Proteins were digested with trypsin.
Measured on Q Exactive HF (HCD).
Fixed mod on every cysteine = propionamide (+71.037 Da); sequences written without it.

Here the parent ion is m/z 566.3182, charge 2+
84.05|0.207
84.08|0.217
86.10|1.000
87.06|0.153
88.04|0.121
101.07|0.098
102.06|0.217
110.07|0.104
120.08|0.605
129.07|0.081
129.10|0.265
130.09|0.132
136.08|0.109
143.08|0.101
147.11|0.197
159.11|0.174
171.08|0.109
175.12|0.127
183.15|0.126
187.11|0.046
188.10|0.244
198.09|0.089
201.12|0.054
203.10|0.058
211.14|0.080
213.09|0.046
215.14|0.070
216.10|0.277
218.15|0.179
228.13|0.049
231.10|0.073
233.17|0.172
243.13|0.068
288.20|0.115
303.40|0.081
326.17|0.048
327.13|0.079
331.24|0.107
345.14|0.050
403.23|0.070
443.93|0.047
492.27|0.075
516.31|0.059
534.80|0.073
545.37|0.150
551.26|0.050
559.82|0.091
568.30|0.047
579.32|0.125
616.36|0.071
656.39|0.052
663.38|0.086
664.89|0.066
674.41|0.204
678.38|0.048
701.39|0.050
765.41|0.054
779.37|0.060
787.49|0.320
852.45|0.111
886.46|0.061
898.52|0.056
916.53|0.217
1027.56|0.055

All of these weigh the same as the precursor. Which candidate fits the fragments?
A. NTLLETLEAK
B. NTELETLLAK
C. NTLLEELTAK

Option B, NTELETLLAK.

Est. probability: 0.99
Fragment assignments: y1 147.11, y2 218.15, y3 331.24, y5 545.37, y6 674.41, y7 787.49, y8 916.53, b2 216.10, b3 345.14, y1-H2O 129.10, y1-NH3 130.09, y2-NH3 201.12, y8-H2O 898.52, b2-H2O 198.09, b3-H2O 327.13, a1 87.06, a2 188.10, int TE-CO 203.10, int TE-H2O 213.09, int TL 215.14, int TE 231.10, int EL 243.13, Imm-E-H2O 84.05, Imm-K-NH3 84.08, Imm-L/I 86.10, Imm-E 102.06